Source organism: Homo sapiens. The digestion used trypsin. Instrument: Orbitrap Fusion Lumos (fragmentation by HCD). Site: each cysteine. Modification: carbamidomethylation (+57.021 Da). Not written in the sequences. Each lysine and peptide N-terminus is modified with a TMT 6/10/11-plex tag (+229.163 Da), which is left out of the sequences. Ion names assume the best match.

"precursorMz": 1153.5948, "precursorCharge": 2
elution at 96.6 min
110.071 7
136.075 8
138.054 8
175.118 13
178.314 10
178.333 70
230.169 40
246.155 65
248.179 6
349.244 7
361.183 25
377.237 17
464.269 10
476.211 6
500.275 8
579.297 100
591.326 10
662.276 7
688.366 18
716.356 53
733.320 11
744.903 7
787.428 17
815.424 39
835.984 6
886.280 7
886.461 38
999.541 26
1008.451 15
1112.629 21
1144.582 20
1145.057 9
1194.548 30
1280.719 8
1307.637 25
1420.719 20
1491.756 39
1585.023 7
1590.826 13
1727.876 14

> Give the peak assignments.
y(1) 175.118 | y(2) 246.155 | y(3) 361.183 | y(4) 476.211 | y(6) 733.320 | y(8) 1008.451 | y(10) 1194.548 | y(11) 1307.637 | y(12) 1420.719 | y(13) 1491.756 | y(14) 1590.826 | y(15) 1727.876 | b(1) 377.237 | b(2) 464.269 | b(3) 579.297 | b(4) 716.356 | b(5) 815.424 | b(6) 886.461 | b(7) 999.541 | b(8) 1112.629 | b(12)(2+) 787.428 | b(9)-H2O(2+) 591.326 | b(10)-H2O 1280.719 | a(1) 349.244 | parent-H2O(2+) 1144.582 | immonium H 110.071 | cleaved tag 230.169

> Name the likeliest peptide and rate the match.
FSDHVALLSVFQAWDDAR (confident)

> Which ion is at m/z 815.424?
Identity of m/z 815.424: b(5) - the first 5 residues (FSDHV), charge 1+.

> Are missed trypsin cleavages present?
Zero.

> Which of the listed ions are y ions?
y1, y2, y3, y4, y6, y8, y10, y11, y12, y13, y14 and y15.

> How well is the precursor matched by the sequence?
Calculation gives m/z 1153.5920, hence an error of +2.4 ppm.